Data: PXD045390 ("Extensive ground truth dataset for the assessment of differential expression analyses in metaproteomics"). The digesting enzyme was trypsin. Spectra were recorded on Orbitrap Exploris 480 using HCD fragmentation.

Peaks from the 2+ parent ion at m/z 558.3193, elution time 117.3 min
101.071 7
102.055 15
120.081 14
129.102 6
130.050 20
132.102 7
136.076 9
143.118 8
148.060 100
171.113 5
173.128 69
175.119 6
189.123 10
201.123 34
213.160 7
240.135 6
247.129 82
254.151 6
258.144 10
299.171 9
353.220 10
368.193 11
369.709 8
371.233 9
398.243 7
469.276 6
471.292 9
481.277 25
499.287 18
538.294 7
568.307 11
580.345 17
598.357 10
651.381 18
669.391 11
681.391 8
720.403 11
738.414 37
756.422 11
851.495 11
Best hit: TVGAGIVASIVE
ID confidence: 0.99
Other contenders: none close
Chemical formula: C49H86N12O17; Mass error: +0.6 ppm; Share of listed intensity explained: 79%; Backbone bonds with an ion: 8 of 11; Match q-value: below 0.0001
Fragment assignments: imm E (102.055), y1-H2O (130.050), int(GI-CO) (143.118), y1 (148.060), int(GI) (171.113), a2 (173.128), b2 (201.123), int(IV) (213.160), b3-H2O (240.135), y2 (247.129), b3 (258.144), int(GAGI) (299.171), b5-H2O (368.193), a6 (471.292), b6-H2O (481.277), b6 (499.287), b7-H2O (580.345), b7 (598.357), b8-H2O (651.381), b8 (669.391), b9-H2O (738.414), b9 (756.422), b10-H2O (851.495)